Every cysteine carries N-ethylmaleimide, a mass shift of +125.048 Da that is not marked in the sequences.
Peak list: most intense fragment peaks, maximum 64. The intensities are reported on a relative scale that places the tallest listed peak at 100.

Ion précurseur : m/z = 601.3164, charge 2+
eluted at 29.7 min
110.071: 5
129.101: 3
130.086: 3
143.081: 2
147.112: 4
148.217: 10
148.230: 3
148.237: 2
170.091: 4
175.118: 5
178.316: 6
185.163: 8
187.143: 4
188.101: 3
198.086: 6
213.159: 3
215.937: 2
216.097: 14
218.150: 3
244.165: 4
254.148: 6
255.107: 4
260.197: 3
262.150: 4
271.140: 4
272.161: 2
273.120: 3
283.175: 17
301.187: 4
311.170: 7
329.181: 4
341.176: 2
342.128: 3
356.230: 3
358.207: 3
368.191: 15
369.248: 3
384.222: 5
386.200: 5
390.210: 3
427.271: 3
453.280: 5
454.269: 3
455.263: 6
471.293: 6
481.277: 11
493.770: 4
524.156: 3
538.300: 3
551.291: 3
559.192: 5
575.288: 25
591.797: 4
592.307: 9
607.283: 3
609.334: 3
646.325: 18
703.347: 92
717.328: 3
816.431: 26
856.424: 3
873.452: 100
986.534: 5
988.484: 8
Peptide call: GGTIGLGAGQQSR
Estimated confidence: firm, 99%
Also possible: none close
PTMs: none
Precursor error: -2.4 ppm
Bonds covered: 9 of 12
Termini: one end was not made by the enzyme
Marked peaks:
175.118 y1
262.150 y2
390.210 y3
575.288 y5
646.325 y6
703.347 y7
816.431 y8
873.452 y9
986.534 y10
493.770 y10^2
216.097 b3
329.181 b4
386.200 b5
856.424 y9-NH3
198.086 b3-H2O
311.170 b4-H2O
368.191 b5-H2O
481.277 b6-H2O
538.300 b7-H2O
609.334 b8-H2O
188.101 a3
301.187 a4
358.207 a5
592.307 precursor-H2O^2
254.148 GTI-H2O internal
272.161 GTI internal

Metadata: Species in the dataset: Yarrowia lipolytica and Rhodotorula toruloides. The sample was digested using trypsin. The experiment used HCD for fragmentation.